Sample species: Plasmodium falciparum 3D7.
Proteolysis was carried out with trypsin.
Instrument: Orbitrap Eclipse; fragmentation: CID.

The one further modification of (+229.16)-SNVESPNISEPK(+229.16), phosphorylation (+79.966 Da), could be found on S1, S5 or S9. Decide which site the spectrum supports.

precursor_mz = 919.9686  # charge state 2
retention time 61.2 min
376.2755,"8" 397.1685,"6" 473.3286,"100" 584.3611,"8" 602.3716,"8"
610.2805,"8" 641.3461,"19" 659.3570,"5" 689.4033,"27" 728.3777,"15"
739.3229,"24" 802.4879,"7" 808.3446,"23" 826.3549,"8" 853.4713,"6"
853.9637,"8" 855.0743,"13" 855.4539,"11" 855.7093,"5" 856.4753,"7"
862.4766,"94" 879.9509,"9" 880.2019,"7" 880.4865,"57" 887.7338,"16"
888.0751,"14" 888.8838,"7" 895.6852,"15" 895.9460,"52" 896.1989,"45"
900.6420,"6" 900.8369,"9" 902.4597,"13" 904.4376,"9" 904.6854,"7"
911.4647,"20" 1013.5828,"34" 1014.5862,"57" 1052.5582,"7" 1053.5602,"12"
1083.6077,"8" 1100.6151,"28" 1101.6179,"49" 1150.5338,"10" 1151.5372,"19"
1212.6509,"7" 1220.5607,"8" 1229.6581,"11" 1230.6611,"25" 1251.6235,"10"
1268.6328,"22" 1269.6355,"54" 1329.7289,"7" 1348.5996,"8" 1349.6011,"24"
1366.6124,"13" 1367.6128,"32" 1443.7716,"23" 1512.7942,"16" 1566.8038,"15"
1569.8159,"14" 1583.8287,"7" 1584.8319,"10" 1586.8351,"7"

S1 carries the modification: (+229.16)-S(+79.97)NVESPNISEPK(+229.16). There is a fit between b(4) at 739.3229, y(8) at 1100.6151 and y(9) at 1229.6581 and S1, and none between b(4) at 739.3229, y(8) at 1100.6151 and y(9) at 1229.6581 and S5. Judged by y(4) at 689.4033, y(7) at 1013.5828 and y(8) at 1100.6151, the fit is to S1 and not to S9.

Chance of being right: 99%
Peak identities:
- y(1), 376.28
- y(2), 473.33
- y(3), 602.37
- y(4), 689.40
- y(5), 802.49
- y(7), 1013.58
- y(8), 1100.62
- y(9), 1229.66
- b(1), 397.17
- b(3), 610.28
- b(4), 739.32
- b(5), 826.35
- b(8), 1150.53
- b(10), 1366.61
- y(3)-H2O, 584.36
- b(4)-H3PO4, 641.35
- b(5)-H3PO4, 728.38
- b(5)-H2O, 808.34
- b(8)-H3PO4, 1052.56
- b(10)-H3PO4, 1268.63
- b(10)-H2O, 1348.60